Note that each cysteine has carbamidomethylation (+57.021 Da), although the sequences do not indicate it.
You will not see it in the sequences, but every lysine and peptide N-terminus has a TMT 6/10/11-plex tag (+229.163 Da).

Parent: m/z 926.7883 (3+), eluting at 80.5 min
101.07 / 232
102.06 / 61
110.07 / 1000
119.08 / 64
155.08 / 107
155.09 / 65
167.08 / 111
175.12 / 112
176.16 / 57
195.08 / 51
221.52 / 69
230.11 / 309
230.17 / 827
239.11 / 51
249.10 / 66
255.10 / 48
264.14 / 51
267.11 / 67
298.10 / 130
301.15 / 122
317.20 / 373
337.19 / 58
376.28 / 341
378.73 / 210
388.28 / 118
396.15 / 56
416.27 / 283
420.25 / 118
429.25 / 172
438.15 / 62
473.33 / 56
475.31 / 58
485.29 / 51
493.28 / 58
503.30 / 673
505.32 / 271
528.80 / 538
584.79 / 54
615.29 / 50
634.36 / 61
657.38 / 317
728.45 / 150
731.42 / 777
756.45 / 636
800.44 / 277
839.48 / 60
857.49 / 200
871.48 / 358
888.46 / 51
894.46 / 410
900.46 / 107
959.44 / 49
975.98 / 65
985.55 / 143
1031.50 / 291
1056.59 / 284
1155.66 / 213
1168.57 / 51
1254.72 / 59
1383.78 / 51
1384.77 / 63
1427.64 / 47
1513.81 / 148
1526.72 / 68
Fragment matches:
y1 +K: 376.28
y2 +E: 505.32
y3 +E: 634.36
y4 +P: 731.42
b1 +S: 317.20
b2 +V: 416.27
b3 +S: 503.30
b5 +PG: 657.38
b6 +V: 756.45
b7 +T: 857.49
b8 +Q: 985.55
b9 +A: 1056.59
b10 +V: 1155.66
b11 +V: 1254.72
b12 +E: 1383.78
y5-98: 800.44
y6-98: 871.48
y7-98: 1031.50
y8-98: 1168.57
y8-98(2+): 584.79
b3-18: 485.29
b7-18: 839.48
a2: 388.28
a3: 475.31
a6: 728.45
int PG: 155.08
int TQ: 230.11
int EH-28: 239.11
int EH-18: 249.10
int EH: 267.11
int HC: 298.10
int TQA: 301.15
int EEH: 396.15
immonium Q: 101.07
immonium E: 102.06
immonium H: 110.07
intact tag: 230.17
Proposed peptides:
1. SVSPGVTQAVVEEHCAS[+79.9663]PEEK, 99%
Theoretical neutral mass: 2777.3349 Da | Source protein: Microtubule-associated protein 1B (Map1b, P14873)

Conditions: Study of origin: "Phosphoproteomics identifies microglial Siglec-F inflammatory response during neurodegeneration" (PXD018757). The sample material stems from Mus musculus. Experimental condition: method: TMT labelled, phosphopeptide enrichment, LC-MS/MS. Digestion was done with trypsin. How were the ions fragmented? By HCD.